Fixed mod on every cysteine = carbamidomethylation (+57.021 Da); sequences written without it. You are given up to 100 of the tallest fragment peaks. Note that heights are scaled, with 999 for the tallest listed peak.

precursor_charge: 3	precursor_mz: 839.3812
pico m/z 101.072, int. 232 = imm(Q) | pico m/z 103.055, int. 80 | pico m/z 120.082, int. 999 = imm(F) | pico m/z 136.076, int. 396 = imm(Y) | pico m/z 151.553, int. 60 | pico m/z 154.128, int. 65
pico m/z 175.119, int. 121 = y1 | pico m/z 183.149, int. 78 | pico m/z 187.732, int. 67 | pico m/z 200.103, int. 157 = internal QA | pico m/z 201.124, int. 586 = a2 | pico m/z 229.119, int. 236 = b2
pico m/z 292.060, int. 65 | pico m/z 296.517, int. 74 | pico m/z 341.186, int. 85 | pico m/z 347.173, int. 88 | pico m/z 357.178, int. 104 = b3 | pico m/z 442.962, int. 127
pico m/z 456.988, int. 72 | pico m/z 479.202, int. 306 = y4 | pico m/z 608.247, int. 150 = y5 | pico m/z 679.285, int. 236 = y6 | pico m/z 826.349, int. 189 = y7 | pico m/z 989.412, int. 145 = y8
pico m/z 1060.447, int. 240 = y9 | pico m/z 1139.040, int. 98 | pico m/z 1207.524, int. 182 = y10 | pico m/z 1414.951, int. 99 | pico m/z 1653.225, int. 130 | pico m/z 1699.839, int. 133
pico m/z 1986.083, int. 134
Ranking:
- DLQAAEFSFQTAFAYFAESCGR, high, 90%
PTMs: only the fixed ones | Share of listed intensity explained: 75% | Bond coverage: 10 of 21 | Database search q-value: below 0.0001 | Protein match: S46 family peptidase (FUT82_12200, A0A0B7GRI3) | Precursor neutral mass: 2515.122 Da | Residues whose order the peaks leave open: D1-L2, A4-A12, S19-G21

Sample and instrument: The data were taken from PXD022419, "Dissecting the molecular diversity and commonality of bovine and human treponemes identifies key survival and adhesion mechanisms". Recorded for this sample: material: cell pellet. Digested with trypsin. These spectra were measured on Q Exactive.